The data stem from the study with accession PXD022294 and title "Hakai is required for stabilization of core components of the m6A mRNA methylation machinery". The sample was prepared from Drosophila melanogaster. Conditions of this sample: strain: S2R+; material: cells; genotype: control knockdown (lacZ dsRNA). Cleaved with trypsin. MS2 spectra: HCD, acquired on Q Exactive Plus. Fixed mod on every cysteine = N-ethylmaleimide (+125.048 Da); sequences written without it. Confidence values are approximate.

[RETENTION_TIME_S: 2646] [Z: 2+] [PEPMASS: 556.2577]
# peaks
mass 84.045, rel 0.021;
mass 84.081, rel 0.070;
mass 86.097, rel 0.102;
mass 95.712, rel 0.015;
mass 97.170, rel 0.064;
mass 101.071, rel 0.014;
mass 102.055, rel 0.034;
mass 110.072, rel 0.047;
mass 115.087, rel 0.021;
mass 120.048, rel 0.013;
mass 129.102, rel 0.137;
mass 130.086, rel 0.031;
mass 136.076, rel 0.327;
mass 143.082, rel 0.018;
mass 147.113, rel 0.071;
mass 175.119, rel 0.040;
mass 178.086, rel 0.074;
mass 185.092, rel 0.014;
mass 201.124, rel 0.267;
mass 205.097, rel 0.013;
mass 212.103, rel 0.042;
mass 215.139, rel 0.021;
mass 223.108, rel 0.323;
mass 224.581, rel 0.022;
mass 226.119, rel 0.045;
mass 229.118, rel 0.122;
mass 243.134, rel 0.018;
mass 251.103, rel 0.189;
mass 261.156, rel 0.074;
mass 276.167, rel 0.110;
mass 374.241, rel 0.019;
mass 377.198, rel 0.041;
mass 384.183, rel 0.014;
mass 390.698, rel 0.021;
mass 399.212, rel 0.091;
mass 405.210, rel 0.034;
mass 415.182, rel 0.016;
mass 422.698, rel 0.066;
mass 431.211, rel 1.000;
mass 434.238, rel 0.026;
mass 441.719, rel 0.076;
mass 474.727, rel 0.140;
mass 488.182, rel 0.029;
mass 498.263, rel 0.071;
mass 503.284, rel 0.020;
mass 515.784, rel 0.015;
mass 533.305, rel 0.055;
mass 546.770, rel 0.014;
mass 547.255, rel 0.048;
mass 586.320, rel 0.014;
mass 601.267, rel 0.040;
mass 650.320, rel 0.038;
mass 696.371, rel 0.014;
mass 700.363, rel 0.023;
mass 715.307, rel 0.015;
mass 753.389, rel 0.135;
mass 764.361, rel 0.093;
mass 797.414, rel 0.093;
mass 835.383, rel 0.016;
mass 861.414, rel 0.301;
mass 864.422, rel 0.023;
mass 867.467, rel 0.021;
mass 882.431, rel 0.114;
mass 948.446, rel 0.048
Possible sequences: {"YSPNM[Oxidation]EINK": "99%"}
Elemental formula: C47H74N12O17S
Precursor mass error: -0.6 ppm
Intensity explained: 69%
Cleavages seen: 8 of 8
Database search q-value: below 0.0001
Organism: Drosophila melanogaster
Order taken from the database: none
Fragment ions: {"y1": 147.113, "y2": 261.156, "y3": 374.241, "y4": 503.284, "y5": 650.320, "y6": 764.361, "y7": 861.414, "y7²⁺": 431.211, "y8": 948.446, "y8²⁺": 474.727, "b2": 251.103, "y1-H2O": 129.102, "y1-NH3": 130.086, "y5-CH4SO": 586.320, "y6-CH4SO": 700.363, "y7-CH4SO": 797.414, "y7-CH4SO²⁺": 399.212, "y7-NH3²⁺": 422.698, "a2": 223.108, "p-H2O²⁺": 547.255, "int(SP)": 185.092, "int(PN)": 212.103, "int(EI-CO)": 215.139, "int(EI)": 243.134, "int(PNM[Oxidation]E)": 488.182, "int(PNM[Oxidation]EI)": 601.267, "int(PNM[Oxidation]EIN)": 715.307, "E-H2O immonium": 84.045, "K-NH3 immonium": 84.081, "L/I immonium": 86.097, "E immonium": 102.055, "Y immonium": 136.076}
Probably mixed in: DLEGYKETR/2 at m/z 555.77, with y1 175.119, b2 229.118, y2 276.167, y3 405.210, b4 415.182, y4 533.305, y5 696.371, y6 753.389, b7 835.383, y7 882.431